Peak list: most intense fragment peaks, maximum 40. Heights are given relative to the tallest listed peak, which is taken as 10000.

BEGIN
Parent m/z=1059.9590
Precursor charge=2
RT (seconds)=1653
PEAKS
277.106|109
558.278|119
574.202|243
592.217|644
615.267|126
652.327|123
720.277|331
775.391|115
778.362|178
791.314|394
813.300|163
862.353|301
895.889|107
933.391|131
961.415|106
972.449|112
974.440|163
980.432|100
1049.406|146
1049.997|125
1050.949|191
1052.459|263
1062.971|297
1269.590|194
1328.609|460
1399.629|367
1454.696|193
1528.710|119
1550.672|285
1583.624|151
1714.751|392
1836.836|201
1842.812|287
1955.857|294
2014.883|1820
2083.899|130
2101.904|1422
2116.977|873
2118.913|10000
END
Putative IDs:
#1 SEILDYHNVDAAAQGEENGS (0.90)
Modifications: none
Precursor mass error: -4.9 ppm
Bonds covered: 8 of 19
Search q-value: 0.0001
Protein match: Mitogen-activated protein kinase (PDIGIT_LOCUS7112, A0A9W4UCX6)
Location: 431-450
Species: Periconia digitata
Neutral mass: 2117.903 Da
Cleavage: one end was not made by the enzyme
Peak assignments: {"b5": 558.278, "y6-H2O": 574.202, "y6": 592.217, "y7": 720.277, "y8": 791.314, "y9": 862.353, "y10": 933.391, "b8": 972.449, "precursor-H2O(2+)": 1050.949, "b12": 1328.609, "b17": 1842.812, "precursor": 2118.913}

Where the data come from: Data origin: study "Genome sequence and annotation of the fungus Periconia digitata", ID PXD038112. Sample origin: Periconia digitata. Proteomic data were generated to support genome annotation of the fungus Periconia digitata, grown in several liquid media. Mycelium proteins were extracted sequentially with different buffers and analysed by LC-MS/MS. Conditions of this sample: strain: Y3 (CNCM I-4278); material: mycelium. For digestion, trypsin was used. Which instrument? timsTOF Pro.